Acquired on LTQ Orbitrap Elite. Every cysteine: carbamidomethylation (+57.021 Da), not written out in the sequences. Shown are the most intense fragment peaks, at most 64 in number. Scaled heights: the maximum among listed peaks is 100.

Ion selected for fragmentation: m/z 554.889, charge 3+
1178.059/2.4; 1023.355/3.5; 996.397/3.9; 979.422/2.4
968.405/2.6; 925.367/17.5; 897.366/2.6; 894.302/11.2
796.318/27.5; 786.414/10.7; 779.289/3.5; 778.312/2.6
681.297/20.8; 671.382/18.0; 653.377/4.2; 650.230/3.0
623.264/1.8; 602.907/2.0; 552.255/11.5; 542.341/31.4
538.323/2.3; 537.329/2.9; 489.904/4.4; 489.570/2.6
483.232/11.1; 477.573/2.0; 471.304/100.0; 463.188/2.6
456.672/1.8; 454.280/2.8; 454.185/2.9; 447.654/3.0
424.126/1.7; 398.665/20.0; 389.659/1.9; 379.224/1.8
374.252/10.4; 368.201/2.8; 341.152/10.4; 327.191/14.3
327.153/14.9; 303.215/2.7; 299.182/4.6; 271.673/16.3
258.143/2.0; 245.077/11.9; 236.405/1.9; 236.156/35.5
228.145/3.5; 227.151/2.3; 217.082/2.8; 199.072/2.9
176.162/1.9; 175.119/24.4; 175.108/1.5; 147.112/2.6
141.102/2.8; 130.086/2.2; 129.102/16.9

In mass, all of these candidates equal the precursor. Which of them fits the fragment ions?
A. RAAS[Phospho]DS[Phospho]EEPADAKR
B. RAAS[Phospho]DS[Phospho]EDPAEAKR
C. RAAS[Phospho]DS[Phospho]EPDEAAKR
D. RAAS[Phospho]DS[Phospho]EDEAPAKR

Choice D, RAAS[Phospho]DS[Phospho]EDEAPAKR. Count the b and y ions that match: 6 for A, 7 for B, 6 for C and 11 for D.

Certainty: near certain, 99%
Assigned peaks: y1 (175.12); internal-ED-28 (217.08); b2 (228.15); y4^2 (236.16); internal-ED (245.08); y5^2 (271.67); b3 (299.18); y2 (303.22); y6-18^2 (327.19); b4-98 (368.20); y3 (374.25); b8-98^2 (447.65); y4-17 (454.28); y4 (471.30); b5-98 (483.23); y5 (542.34); b6-98 (650.23); y6-18 (653.38); y6 (671.38); y7 (786.41); b8-98 (894.30)